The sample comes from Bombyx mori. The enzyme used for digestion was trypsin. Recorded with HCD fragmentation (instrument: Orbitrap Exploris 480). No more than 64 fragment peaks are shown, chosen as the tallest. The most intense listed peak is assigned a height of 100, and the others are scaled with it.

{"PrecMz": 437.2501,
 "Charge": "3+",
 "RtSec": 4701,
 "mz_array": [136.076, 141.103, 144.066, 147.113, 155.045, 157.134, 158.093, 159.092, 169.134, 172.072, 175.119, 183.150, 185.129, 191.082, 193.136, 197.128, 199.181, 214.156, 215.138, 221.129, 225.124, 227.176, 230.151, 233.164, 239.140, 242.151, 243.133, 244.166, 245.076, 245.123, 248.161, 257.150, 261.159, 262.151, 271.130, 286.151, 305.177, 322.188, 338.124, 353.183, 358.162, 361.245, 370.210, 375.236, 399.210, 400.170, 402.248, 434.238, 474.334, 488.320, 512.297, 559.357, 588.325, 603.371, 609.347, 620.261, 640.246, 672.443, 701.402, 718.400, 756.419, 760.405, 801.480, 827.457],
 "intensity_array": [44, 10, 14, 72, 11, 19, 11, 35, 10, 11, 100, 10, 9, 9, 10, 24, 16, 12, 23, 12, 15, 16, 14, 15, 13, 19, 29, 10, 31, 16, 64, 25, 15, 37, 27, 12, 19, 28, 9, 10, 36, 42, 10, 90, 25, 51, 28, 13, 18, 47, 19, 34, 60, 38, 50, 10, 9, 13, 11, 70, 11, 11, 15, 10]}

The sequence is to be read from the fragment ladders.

The precursor m/z of 437.2501 at charge 3+ translates to a neutral mass of 1308.728 Da.

Starting from water plus a proton (19.018), the y series reads from the C-terminus:
y1 175.119: +156.101 = R
y3 399.210: +224.091 = a mass that would fit H + S
y4 512.297: +113.087 = L/I
y5 609.347: +97.050 = P
y6 756.419: +147.072 = F
y7 827.457: +71.038 = A
Beyond the last y ion, up to the whole peptide (MH+): 482.28 = an unread stretch

b ions, from the N-terminus, starting at a proton (1.007):
b2 242.151: +241.144 = a mass that would fit L/I + Q
b3 370.210: +128.059 = Q
b ion 701.402: +331.192 = an unread stretch

Given the precursor mass, the b ion at 370.210 and the y ion at 827.457 break bonds that are 113.08 apart: L/I

Combined: <gap 241.144>QLAFPL<gap 224.091>R. These steps give only the mass of each gap. Read L as L or I.

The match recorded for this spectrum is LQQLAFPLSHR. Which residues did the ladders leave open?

241.144 = LQ (calculated 241.143)
224.091 = SH (calculated 224.091)
The whole peptide comes to 1308.730 Da, against 1308.728 measured.

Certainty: 0.98
Fragment ions: 175.119 is y1 | 399.210 is y3 | 512.297 is y4 | 609.347 is y5 | 305.177 is y5^2+ | 756.419 is y6 | 827.457 is y7 | 242.151 is b2 | 370.210 is b3 | 701.402 is b6 | 158.093 is y1-NH3 | 225.124 is b2-NH3 | 353.183 is b3-NH3 | 214.156 is a2